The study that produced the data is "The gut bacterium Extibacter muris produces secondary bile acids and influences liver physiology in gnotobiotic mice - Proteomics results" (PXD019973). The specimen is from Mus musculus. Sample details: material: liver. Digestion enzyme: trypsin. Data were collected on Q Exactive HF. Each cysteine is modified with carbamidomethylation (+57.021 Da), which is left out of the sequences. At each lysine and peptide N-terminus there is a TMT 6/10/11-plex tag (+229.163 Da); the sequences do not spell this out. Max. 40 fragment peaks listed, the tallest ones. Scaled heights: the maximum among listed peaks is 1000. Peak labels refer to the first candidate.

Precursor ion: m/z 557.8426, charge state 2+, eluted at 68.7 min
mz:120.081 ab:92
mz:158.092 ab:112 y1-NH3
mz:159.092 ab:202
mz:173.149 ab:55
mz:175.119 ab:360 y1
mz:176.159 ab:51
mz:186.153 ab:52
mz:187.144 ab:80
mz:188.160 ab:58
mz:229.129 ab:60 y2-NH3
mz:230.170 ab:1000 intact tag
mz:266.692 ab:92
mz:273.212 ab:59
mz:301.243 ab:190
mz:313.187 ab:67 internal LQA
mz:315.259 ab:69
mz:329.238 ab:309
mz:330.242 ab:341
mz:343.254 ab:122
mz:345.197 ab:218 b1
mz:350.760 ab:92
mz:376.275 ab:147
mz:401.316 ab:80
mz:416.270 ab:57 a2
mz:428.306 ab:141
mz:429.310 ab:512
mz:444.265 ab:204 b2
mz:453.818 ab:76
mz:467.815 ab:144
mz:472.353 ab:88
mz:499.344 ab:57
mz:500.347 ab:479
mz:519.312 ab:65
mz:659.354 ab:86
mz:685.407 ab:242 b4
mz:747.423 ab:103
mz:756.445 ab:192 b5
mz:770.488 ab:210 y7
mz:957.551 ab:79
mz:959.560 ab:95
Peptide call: DVLQALAR (0.99)
Modified residues: only the fixed ones
Chemical formula: C46[13C]4H88N13[15N]O14
From protein: Receptor expression-enhancing protein 6 (Reep6, Q9JM62)
Organism: Mus musculus